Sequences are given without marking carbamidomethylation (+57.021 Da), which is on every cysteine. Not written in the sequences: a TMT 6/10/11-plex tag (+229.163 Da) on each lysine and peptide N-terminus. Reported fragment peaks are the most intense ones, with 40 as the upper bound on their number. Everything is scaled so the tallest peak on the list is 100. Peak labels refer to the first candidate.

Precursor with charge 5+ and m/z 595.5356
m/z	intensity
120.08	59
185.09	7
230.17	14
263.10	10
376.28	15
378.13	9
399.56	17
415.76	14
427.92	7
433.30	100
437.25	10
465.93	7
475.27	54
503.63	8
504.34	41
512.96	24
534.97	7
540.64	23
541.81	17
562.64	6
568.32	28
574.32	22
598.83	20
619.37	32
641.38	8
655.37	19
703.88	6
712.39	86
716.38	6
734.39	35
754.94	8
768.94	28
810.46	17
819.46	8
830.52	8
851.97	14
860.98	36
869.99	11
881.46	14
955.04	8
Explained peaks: 120.08 imm F | 230.17 tag ion | 263.10 int(FD) | 376.28 y1 | 378.13 int(FDD) | 399.56 b6+++ | 415.76 b3++ | 433.30 y2 | 437.25 b7+++ | 475.27 b8+++ | 504.34 y3 | 512.96 b9+++ | 541.81 b5++ | 598.83 b6++ | 619.37 y4 | 655.37 b7++ | 703.88 b8-NH3++ | 712.39 b8++ | 716.38 y5-H2O | 734.39 y5 | 768.94 b9++ | 810.46 b10-H2O++ | 819.46 b10++ | 830.52 b3 | 860.98 b11-H2O++ | 869.99 b11++ | 881.46 y6 | 955.04 b13++
Sequence: QKDHDNLNITTVAALFDDAGK
Est. probability: 0.99
Other possibilities: none in contention
Formula: C122[13C]12H216N31[15N]3O41
Precursor mass error: +8.1 ppm
Matched intensity: 83%
Bonds covered: 15 of 20
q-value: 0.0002
Protein match: Peptidoglycan-binding LysM (Dhaf_2242, B8FSR2)
Residues: 158-178
Species: Desulfitobacterium hafniense
Order not fixed by the main ion series: Q1-D3, H4-D5, V12-A13, A14-L15

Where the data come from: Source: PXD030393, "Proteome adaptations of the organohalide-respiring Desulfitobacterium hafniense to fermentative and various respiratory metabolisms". The sample originates from Desulfitobacterium hafniense DCB-2. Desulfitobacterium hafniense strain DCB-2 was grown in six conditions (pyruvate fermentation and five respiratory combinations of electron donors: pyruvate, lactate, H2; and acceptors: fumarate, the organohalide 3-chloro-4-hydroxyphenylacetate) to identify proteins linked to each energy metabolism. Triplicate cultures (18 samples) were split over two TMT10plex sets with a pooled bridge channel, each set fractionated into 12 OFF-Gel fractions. Recorded for this sample: strain: DCB-2; material: cells; extract: OFF-Gel peptide fraction; fraction: 02. Protease for the digest: trypsin. The mass spectrometer used was Orbitrap Fusion Lumos, with HCD as the fragmentation method.